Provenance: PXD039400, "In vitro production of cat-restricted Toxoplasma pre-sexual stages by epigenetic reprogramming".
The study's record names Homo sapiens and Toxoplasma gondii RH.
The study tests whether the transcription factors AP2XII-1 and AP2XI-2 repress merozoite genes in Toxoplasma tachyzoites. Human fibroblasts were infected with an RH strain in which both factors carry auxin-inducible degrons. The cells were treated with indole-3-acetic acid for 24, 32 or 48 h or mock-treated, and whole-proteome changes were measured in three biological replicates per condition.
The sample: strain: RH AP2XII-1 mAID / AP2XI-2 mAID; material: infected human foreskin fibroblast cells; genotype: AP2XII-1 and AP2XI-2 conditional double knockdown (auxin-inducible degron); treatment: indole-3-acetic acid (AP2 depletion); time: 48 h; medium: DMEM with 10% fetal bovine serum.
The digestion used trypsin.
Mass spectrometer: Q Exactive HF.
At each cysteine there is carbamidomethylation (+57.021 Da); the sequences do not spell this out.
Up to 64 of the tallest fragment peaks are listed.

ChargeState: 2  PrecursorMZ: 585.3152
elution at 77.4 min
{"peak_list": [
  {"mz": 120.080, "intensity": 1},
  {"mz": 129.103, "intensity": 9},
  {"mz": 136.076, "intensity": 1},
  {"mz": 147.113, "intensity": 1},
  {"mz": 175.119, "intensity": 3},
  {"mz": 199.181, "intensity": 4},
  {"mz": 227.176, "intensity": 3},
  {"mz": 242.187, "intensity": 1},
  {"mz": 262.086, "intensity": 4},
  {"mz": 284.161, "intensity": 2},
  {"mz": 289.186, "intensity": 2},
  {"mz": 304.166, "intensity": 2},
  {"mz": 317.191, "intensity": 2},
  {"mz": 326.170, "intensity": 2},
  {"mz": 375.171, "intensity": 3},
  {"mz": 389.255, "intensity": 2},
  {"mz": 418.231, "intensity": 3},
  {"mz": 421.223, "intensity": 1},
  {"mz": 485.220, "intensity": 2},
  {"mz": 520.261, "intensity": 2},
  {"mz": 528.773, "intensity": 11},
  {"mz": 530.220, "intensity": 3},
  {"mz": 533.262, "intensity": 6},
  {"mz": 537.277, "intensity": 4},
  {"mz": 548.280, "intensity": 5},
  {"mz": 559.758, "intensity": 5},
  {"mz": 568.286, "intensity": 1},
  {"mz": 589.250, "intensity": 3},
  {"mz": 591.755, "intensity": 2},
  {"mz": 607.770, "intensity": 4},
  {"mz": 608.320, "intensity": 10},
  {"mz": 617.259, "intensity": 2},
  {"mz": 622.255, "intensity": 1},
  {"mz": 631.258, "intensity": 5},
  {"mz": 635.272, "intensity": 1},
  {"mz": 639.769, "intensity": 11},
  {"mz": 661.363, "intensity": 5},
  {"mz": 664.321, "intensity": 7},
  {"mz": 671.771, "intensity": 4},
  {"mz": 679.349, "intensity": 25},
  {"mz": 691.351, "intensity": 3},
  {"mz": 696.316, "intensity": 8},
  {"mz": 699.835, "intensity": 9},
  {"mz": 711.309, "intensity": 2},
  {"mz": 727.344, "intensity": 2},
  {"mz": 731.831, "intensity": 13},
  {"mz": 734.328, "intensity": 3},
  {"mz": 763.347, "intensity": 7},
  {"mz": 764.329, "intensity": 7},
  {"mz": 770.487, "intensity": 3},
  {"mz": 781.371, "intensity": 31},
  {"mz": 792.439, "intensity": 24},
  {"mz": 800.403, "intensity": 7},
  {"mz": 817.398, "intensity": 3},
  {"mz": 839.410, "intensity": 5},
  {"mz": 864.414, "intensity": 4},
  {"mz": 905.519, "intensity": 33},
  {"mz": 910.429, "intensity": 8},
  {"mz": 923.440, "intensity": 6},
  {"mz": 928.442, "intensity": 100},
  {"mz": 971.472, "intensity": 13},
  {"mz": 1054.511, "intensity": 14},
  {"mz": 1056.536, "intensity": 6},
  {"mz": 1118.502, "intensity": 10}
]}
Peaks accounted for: y1+ +K 147.113; y3+ +AA 289.186; y4+ +E 418.231; y5+ +D 533.262; y7+ +TF 781.371; y8+ +F 928.442; y9+ +K 1056.536; y9++ 528.773; b2+ +IK 242.187; b3+ +F 389.255; y1-H2O+ 129.103; y8-H2O+ 910.429; y9-NH3++ 520.261; b7-NH3+ 864.414; Imm-F 120.080
Call: IKFTFDEAAK (prob. 0.99)
Matched intensity: 39%
Bonds covered: 7 of 9
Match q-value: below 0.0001
Organism: Toxoplasma gondii
Observed mass: 1168.616 Da
Likely also present: TCLLAAYAQR [z=2] - y1+ 175.119; b2+ 262.086; b3+ 375.171; y4+ 537.277; y5+ 608.320; y6+ 679.349; y7+ 792.439; y8+ 905.519